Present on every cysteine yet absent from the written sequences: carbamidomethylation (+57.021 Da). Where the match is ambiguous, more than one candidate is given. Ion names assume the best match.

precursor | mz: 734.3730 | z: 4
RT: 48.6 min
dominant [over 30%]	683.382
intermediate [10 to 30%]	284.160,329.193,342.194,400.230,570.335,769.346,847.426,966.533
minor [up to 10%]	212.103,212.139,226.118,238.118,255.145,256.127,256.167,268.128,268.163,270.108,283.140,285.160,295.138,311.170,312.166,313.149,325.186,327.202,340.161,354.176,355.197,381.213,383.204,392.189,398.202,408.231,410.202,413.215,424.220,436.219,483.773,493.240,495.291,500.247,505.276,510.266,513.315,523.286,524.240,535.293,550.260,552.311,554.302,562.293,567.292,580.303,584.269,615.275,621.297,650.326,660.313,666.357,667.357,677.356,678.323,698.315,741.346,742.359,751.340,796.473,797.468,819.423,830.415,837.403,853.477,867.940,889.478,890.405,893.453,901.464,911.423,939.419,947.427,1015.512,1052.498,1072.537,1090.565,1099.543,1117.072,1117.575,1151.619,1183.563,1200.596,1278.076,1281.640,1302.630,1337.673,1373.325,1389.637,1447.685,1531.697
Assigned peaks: 329.193 (y3), 400.230 (y4), 513.315 (y5), 570.335 (y6), 683.382 (y7), 342.194 (y7++), 796.473 (y8), 853.477 (y9), 966.533 (y10), 483.773 (y10++), 1151.619 (y13), 1337.673 (y15), 819.423 (y18++), 867.940 (y19++), 256.127 (b3), 313.149 (b4), 410.202 (b5), 523.286 (b6), 580.303 (b7), 677.356 (b8), 847.426 (b10), 1015.512 (b12), 1072.537 (b13), 1200.596 (b14), 255.145 (y2-NH3), 312.166 (y3-NH3), 383.204 (y4-NH3), 666.357 (y7-NH3), 238.118 (b3-H2O), 295.138 (b4-H2O), 392.189 (b5-H2O), 505.276 (b6-H2O), 562.293 (b7-H2O), 1183.563 (b14-NH3), 495.291 (a6), 552.311 (a7), 226.118 (int QP), 268.128 (int GPP(ox)), 268.163 (int GPI), 270.108 (int PGD), 283.140 (int GQP), 284.160 (int P(ox)GL), 325.186 (int GPIG), 340.161 (int GQPG), 354.176 (int PAGQ), 355.197 (int AP(ox)GL), 381.213 (int IGPP(ox)), 398.202 (int PGDK), 436.219 (int PP(ox)GPA), 493.240 (int PP(ox)GPAG), 584.269 (int PGDKGE)
Assignment: GPTGPIGPP(ox)GPAGQPGDKGEGGAP(ox)GLP(ox)GIAGPR (likely)
Neutral mass: 2933.463 Da

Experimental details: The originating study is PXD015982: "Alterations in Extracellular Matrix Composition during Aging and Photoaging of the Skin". Species: Homo sapiens. The study examines how intrinsic aging and photoaging change the proteomic composition of the human dermal extracellular matrix. Skin from six donors in two groups (likely young and aged) was sampled at the hip, the inner arm (sun-protected) and the forearm (sun-exposed). Each sample was split into sequential cellular, soluble ECM and insoluble ECM fractions, which were analysed separately. Conditions of this sample: material: skin, hip; extract: insoluble ECM fraction (CNBr digest). The proteins underwent trypsin digestion. Measured on LTQ Orbitrap Velos (HCD).